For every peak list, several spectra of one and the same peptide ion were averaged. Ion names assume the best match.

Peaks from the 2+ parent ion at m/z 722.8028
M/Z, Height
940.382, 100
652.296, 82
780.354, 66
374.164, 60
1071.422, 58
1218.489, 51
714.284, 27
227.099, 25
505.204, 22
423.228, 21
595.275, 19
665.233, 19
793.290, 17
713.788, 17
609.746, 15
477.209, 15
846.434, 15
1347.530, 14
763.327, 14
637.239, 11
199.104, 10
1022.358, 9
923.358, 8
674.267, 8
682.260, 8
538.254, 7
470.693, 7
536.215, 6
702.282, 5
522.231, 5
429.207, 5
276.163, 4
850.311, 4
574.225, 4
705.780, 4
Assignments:
  276.163 y2 +TR
  423.228 y3 +F
  538.254 y4 +D
  595.275 y5 +G
  652.296 y6 +G
  780.354 y7 +Q
  940.382 y8 +C[Carbamidomethyl]
  470.693 y8^2+
  1071.422 y9 +M
  536.215 y9^2+
  1218.489 y10 +F
  609.746 y10^2+
  1347.530 y11 +E
  674.267 y11^2+
  227.099 b2 +PE
  374.164 b3 +F
  505.204 b4 +M
  665.233 b5 +C[Carbamidomethyl]
  793.290 b6 +Q
  850.311 b7 +G
  1022.358 b9 +GD
  763.327 y7-17
  923.358 y8-17
  199.104 a2
  477.209 a4
  637.239 a5
  713.788 p-18^2+
  714.284 p-17^2+
Best hit: PEFMC[Carbamidomethyl]QGGDFTR, confident, 99%
PTMs: carbamidomethylation on C5
Chemical formula: C61H89N17O20S2
Monoisotopic mass: 1443.5911 Da
Explained intensity: 94%
Bonds covered: 10 of 11
Residues whose order the peaks leave open: T11-R12

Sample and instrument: Species: Zea mays. The experiment used CID for fragmentation.